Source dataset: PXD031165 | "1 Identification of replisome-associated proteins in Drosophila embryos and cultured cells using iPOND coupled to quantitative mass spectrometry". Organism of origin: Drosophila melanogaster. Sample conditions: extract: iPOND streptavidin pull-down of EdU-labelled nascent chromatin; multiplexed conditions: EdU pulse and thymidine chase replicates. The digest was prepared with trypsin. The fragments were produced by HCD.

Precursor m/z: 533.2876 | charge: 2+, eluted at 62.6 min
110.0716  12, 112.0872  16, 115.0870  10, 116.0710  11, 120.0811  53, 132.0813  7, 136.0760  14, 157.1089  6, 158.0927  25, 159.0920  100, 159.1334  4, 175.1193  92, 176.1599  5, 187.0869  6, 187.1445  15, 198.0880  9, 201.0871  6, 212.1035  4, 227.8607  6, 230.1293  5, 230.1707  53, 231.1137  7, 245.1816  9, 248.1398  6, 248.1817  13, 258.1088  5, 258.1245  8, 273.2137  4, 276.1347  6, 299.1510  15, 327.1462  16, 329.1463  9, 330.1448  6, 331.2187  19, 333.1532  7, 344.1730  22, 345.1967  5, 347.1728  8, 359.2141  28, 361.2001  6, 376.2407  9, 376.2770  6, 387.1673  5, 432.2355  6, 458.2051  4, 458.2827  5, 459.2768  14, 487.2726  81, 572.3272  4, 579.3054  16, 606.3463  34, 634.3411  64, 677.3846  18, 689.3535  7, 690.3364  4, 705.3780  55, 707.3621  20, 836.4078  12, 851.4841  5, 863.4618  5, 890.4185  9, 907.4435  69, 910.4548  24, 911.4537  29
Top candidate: [+229.1629]-AFADAWR (prob. 65%); or something unlisted (prob. 35%)
Precursor neutral mass: 1064.561 Da
Assigned peaks: 112.0872 is R-NH3 immonium; 120.0811 is F immonium; 157.1089 is y1-H2O; 158.0927 is y1-NH3; 159.0920 is W immonium; 175.1193 is y1; 230.1707 is tag ion; 258.1088 is int(ADA); 273.2137 is a1; 344.1730 is y2-NH3; 361.2001 is y2; 432.2355 is y3; 606.3463 is a4; 634.3411 is b4; 677.3846 is a5; 705.3780 is b5